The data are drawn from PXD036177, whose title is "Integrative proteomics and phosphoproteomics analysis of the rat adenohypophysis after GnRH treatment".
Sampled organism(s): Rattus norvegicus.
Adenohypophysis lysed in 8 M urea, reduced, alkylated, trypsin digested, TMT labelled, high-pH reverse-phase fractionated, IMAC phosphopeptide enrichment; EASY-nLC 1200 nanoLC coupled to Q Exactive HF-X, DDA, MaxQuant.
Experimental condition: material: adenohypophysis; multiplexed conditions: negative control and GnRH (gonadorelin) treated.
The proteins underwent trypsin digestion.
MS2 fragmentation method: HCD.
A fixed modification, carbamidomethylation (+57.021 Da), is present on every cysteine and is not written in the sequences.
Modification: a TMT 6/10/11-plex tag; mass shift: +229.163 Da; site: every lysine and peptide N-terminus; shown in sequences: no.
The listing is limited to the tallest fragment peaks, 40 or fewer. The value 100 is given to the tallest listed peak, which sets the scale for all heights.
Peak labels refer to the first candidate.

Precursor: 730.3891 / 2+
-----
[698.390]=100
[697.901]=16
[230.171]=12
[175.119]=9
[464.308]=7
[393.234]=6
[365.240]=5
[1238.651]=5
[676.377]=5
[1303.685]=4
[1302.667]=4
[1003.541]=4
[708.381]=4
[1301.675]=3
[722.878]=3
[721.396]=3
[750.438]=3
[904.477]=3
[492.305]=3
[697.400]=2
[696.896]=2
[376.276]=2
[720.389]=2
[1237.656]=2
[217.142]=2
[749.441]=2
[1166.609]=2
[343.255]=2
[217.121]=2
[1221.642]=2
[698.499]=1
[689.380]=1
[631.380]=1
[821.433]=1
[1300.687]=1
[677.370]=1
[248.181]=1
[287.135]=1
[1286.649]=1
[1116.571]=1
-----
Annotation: [(175.119, "y(1)"), (720.389, "y(6)"), (821.433, "y(7)"), (393.234, "b(1)"), (492.305, "b(2)"), (287.135, "y(2)-17"), (904.477, "y(8)-64"), (1003.541, "y(9)-64"), (365.240, "a(1)"), (464.308, "a(2)"), (698.390, "p-64^2+"), (230.171, "tag ion")]
Proposed peptides:
- YVM(ox)TTTTLER [99%]
Elemental formula: C60[13C]4H107N14[15N]O21S
Precursor mass error: +3.1 ppm
Share of listed intensity explained: 66%
Backbone bonds with an ion: 5 of 9
Source protein: Eukaryotic translation initiation factor 2 subunit 1 (Eif2s1, P68101)
Taxon: Rattus norvegicus